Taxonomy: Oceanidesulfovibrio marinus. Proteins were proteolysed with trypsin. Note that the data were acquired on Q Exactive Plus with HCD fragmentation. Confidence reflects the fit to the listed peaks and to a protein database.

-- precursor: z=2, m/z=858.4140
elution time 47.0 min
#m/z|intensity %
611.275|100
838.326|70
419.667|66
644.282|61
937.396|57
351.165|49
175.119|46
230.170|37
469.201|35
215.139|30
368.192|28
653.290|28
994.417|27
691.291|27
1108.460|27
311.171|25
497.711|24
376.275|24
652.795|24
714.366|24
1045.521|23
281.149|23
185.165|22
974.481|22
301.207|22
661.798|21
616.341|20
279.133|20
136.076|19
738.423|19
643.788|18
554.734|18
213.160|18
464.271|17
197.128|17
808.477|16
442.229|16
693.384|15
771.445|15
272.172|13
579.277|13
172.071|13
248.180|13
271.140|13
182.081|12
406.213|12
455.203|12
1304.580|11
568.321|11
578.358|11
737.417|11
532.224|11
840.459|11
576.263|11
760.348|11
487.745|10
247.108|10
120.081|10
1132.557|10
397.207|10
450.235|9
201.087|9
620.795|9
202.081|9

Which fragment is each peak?
136.076: immonium Y, 182.081: y1+, 230.170: intact tag, 271.140: int(VGN), 281.149: y2+, 301.207: b1+, 576.263: b3+, 691.291: b4+, 838.326: b5+, 937.396: b6+, 994.417: b7+, 1108.460: b8+, 1304.580: b10-H2O+

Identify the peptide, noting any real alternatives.
(tmt)-AC(cam)DDM(ox)VGNLTLVY
Probability correct: 99%

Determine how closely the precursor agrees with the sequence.
Taking 858.4127 as the calculated m/z, the error equals +1.5 ppm.

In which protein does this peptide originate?
ATP synthase gamma chain (atpG, A0A6P1ZK43), residues 259 to 271.

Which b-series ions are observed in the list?
b1, b3, b4, b5, b6, b7 and b8.